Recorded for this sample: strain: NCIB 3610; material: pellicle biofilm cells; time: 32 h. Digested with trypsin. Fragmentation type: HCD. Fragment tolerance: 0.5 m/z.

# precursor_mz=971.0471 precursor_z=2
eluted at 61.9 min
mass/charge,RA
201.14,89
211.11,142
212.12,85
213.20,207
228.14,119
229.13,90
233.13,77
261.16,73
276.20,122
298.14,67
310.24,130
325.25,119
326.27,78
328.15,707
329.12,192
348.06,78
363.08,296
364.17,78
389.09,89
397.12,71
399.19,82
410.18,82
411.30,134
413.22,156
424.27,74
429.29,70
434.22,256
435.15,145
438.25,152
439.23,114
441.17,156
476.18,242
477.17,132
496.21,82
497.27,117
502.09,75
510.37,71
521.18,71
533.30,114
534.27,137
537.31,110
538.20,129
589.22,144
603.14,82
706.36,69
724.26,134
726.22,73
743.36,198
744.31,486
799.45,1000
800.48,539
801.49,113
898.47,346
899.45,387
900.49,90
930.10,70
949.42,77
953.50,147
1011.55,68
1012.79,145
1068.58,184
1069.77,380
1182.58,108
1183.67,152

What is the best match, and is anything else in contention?
IVDLC[+57.0215]TGNGIVPLLLSTR
Assignment confidence: confident

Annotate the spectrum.
213.20 is b2, 276.20 is y2, 328.15 is b3, 363.08 is y3, 364.17 is y3+i, 413.22 is a4, 441.17 is b4, 476.18 is y4, 589.22 is y5, 799.45 is y7, 800.48 is y7+i, 898.47 is y8, 1011.55 is y9, 1068.58 is y10, 1182.58 is y11

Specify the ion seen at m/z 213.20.
m/z 213.20 is identified as b2, representing the first 2 residues (IV), charge 1+.